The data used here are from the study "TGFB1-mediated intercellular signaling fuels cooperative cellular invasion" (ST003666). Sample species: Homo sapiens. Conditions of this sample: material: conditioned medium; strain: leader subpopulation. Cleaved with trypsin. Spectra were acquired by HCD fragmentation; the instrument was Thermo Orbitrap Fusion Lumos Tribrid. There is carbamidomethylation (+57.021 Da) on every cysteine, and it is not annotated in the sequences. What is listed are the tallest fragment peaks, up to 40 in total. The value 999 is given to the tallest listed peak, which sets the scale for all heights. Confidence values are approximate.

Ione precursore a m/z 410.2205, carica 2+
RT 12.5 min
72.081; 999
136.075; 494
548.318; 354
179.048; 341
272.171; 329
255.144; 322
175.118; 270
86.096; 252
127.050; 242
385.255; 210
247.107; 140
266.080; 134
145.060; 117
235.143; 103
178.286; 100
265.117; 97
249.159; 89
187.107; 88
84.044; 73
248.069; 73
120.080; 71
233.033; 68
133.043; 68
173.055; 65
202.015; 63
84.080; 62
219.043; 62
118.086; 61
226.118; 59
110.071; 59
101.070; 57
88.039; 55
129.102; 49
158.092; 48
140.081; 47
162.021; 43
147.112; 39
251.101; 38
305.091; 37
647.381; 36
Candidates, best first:
1) GDVYIPR | 99%
Mods: none
Formula: C37H58N10O11
Monoisotopic mass: 818.4287 Da
Intensity explained: 60%
Bonds covered: 5 of 6
Cleavage: one end was not made by the enzyme
Residues the ladder does not order: G1-D2
Annotated peaks: V immonium (72.081), Y immonium (136.075), y4 (548.318), y2 (272.171), y2-NH3 (255.144), y1 (175.118), L/I immonium (86.096), y3 (385.255), a2 (145.060), b2 (173.055), D immonium (88.039), y1-NH3 (158.092), y5 (647.381)